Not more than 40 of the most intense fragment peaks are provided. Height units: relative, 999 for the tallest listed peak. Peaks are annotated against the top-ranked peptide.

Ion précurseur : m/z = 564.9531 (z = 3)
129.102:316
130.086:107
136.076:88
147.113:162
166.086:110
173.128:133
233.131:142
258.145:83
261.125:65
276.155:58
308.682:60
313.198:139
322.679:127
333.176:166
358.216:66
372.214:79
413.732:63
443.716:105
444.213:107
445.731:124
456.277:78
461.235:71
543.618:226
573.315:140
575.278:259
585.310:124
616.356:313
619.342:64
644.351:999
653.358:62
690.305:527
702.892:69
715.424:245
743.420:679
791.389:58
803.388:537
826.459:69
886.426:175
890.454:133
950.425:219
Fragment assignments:
a2: 129.102
y1-NH3: 130.086
Y immonium: 136.076
y1: 147.113
y2-H2O: 258.145
int PY: 261.125
y2: 276.155
b3: 313.198
b6++: 322.679
y3: 333.176
b7++: 372.214
y4-NH3: 444.213
b8++: 445.731
y4: 461.235
p-CH4SO+++: 543.618
b5: 573.315
y5: 575.278
a6: 616.356
b6: 644.351
y6: 690.305
a7: 715.424
b7: 743.420
y7: 803.388
b8-CH4SO: 826.459
y8-CH4SO: 886.426
b8: 890.454
y8: 950.425
Plausible peptides: {"GVRPYAVM(+15.99)IDNQGEK": "99%"}
Explained intensity: 85%; From protein: DUF3048 domain-containing protein (Cthe_0155, A3DBR7); Taxon: Acetivibrio thermocellus; Stretches of unproven order: G1-R3, P4-Y5

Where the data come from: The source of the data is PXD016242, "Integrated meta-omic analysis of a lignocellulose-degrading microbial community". Conditions of this sample: organism: SEM1b microbial consortium (Ruminiclostridium thermocellum, Coprothermobacter proteolyticus, Methanothermobacter thermautotrophicus and others); material: cells from culture; medium: spruce cellulose medium; time: 23 h. The peptides result from digestion with trypsin. Precursors were fragmented using HCD; instrument: Q Exactive.